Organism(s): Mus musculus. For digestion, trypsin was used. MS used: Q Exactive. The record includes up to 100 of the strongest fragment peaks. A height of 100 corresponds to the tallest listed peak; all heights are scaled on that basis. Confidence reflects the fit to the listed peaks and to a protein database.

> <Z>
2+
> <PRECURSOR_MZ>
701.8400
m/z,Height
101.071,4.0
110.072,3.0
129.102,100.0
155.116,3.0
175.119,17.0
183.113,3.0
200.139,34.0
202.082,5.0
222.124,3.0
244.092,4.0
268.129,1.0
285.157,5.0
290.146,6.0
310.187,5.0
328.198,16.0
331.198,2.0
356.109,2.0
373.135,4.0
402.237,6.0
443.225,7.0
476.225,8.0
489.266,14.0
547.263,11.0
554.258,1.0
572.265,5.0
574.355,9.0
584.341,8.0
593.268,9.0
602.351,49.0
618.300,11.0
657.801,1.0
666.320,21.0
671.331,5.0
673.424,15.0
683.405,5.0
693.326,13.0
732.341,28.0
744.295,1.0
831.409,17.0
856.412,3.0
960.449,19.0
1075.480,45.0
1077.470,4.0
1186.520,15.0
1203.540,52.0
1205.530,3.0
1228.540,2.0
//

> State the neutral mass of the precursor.
1401.665 Da, calculated as (m/z − 1.00728) × 2.

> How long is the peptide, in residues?
The peptide is 12 residues long.

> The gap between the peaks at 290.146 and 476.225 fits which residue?
The residue matching the gap of 186.079 is tryptophan (W), residue mass 186.079.

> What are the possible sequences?
AKQDEVNAAWDR [0.99]

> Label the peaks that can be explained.
Imm-Q: 101.071
y1: 175.119
b2-NH3: 183.113
b2: 200.139
internal-QD: 244.092
internal-VNA: 285.157
y2: 290.146
b3-H2O: 310.187
b3: 328.198
internal-QDE: 373.135
b4: 443.225
y3: 476.225
y4: 547.263
b5-H2O: 554.258
b5: 572.265
y10-H2O^2: 593.268
y5: 618.300
y11-NH3^2: 657.801
y11^2: 666.320
b6: 671.331
precursor-NH3^2: 693.326
y6: 732.341
y7: 831.409
b8: 856.412
y8: 960.449
y9: 1075.480
y10-NH3: 1186.520
y10: 1203.540

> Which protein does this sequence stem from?
Spectrin alpha chain, erythrocytic 1 (Spta1, P08032), residues 235 to 246.

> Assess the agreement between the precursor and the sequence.
The calculated m/z comes out at 701.8391, for an error of +1.3 ppm.

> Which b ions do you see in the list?
b2, b3, b4, b5, b6 and b8.

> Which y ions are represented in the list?
y1, y2, y3, y4, y5, y6, y7, y8, y9, y10 and y11.